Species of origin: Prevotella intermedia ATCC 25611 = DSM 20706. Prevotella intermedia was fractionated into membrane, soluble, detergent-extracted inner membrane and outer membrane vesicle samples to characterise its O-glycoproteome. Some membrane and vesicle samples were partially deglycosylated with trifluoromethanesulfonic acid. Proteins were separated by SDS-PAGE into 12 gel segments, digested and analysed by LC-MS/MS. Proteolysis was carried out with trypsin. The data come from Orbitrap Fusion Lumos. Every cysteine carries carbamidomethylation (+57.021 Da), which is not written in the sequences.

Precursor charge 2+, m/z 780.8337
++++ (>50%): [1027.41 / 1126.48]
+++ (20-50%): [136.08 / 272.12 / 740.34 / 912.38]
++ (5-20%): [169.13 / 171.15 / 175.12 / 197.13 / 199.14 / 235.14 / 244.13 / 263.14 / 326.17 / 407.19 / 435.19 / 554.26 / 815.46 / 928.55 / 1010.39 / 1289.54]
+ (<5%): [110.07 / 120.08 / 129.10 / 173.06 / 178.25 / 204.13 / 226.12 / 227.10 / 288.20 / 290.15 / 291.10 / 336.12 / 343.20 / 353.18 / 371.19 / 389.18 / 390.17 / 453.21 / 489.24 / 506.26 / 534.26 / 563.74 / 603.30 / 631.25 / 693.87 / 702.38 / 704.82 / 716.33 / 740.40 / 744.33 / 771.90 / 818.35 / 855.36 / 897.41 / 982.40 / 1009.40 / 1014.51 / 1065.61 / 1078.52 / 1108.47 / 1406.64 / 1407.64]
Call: GDVYVN(deam)GDWTYDR, 99%
PTMs: deamidation on N6
Intensity explained: 75%
Bonds covered: 11 of 12
Measured neutral mass: 1559.653 Da
Peak identities:
136.08	Y immonium
173.06	b2
175.12	y1
235.14	int(VY-CO)
244.13	a3
263.14	int(VY)
272.12	b3
290.15	y2
407.19	a4
435.19	b4
453.21	y3
506.26	a5
534.26	b5
554.26	y4
563.74	y9^2+
740.34	y5
855.36	y6
912.38	y7
1009.40	y8-H2O
1010.39	y8-NH3
1027.41	y8
1108.47	b10
1126.48	y9
1289.54	y10